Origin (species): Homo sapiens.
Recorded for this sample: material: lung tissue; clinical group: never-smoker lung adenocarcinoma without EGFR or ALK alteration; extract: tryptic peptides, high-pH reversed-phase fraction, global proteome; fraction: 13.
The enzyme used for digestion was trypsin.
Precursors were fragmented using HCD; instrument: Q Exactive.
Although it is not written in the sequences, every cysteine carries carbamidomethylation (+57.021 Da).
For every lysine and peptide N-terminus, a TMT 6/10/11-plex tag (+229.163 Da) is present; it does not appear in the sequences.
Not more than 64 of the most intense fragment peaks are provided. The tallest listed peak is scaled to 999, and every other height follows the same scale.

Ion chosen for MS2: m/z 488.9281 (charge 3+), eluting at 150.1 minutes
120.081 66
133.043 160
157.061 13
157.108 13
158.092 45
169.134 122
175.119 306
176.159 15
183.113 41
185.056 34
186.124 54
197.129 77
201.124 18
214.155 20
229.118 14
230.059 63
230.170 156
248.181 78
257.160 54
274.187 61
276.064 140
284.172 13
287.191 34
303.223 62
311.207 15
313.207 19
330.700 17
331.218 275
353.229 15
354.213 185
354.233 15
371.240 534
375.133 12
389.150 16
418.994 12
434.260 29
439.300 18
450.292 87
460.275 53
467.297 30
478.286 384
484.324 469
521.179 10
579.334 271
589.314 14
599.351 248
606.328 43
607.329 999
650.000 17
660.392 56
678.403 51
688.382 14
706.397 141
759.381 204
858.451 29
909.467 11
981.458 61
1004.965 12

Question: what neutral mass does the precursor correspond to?
Result 1463.762 Da; calc: (m/z − 1.00728) × 3.

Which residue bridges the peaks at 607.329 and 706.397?
Difference 99.068, in line with valine (V) (residue mass 99.068).

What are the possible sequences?
TFEVCDLPVR (confidence 0.99)

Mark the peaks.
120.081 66 imm(F)
133.043 160 imm(C(cam))
157.061 13 n/a
157.108 13 y1-H2O
158.092 45 y1-NH3
169.134 122 internal-PV-CO
175.119 306 y1
176.159 15 n/a
183.113 41 n/a
185.056 34 n/a
186.124 54 y3++
197.129 77 internal-PV
201.124 18 internal-EV-CO
214.155 20 n/a
229.118 14 internal-EV
230.059 63 n/a
230.170 156 intact tag
248.181 78 n/a
257.160 54 y2-NH3
274.187 61 y2
276.064 140 internal-CD
284.172 13 n/a
287.191 34 n/a
303.223 62 a1
311.207 15 n/a
313.207 19 n/a
330.700 17 n/a
331.218 275 b1
353.229 15 y3-H2O
354.213 185 y3-NH3
354.233 15 n/a
371.240 534 y3
375.133 12 internal-VCD
389.150 16 internal-EVC
418.994 12 n/a
434.260 29 n/a
439.300 18 n/a
450.292 87 a2
460.275 53 b2-H2O
467.297 30 y4-NH3
478.286 384 b2
484.324 469 y4
521.179 10 n/a
579.334 271 a3
589.314 14 b3-H2O
599.351 248 y5
606.328 43 n/a
607.329 999 b3
650.000 17 n/a
660.392 56 n/a
678.403 51 a4
688.382 14 b4-H2O
706.397 141 b4
759.381 204 y6
858.451 29 y7
909.467 11 n/a
981.458 61 b6
1004.965 12 n/a

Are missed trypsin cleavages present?
None.

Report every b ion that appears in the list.
b1, b2, b3, b4 and b6.

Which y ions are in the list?
y1, y2, y3, y4, y5, y6 and y7.